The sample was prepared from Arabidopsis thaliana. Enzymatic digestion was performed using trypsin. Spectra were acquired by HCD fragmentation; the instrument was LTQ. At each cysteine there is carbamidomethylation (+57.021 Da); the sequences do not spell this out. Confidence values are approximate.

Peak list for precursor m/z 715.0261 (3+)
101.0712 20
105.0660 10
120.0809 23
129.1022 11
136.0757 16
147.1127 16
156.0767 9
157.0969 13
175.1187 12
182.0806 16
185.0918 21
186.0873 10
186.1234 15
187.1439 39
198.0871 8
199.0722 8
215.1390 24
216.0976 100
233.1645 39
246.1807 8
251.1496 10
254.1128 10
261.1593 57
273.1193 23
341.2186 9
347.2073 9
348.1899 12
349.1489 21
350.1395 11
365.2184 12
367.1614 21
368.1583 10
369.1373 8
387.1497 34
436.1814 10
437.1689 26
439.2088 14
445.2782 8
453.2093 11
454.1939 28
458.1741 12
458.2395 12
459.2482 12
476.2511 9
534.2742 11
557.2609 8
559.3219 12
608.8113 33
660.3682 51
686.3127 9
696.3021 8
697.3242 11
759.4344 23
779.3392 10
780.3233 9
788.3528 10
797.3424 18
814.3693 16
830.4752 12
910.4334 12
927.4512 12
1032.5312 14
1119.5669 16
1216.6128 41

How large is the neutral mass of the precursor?
2142.056 Da = 3 × (m/z − 1.00728).

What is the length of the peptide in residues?
Number of residues: 21.

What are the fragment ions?
y1: 147.1127
y2: 246.1807
y4: 445.2782
y5: 559.3219
y6: 660.3682
y7: 759.4344
y8: 830.4752
y10: 1032.5312
y11: 1119.5669
y12: 1216.6128
y12^2: 608.8113
b2: 215.1390
b7: 686.3127
b8: 814.3693
b9: 927.4512
y1-18: 129.1022
b8-17: 797.3424
b9-17: 910.4334
a2: 187.1439
int PSSD: 387.1497
immonium Q: 101.0712

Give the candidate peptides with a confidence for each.
TIENNGGQIPSSDAVTNAQVK - firm, 99%

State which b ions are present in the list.
b2, b7, b8 and b9.

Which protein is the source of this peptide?
UDP-glucose:glycoprotein glucosyltransferase (UGGT, Q0WL80), residues 542 to 562 (not unique: other genes encoding it, 5).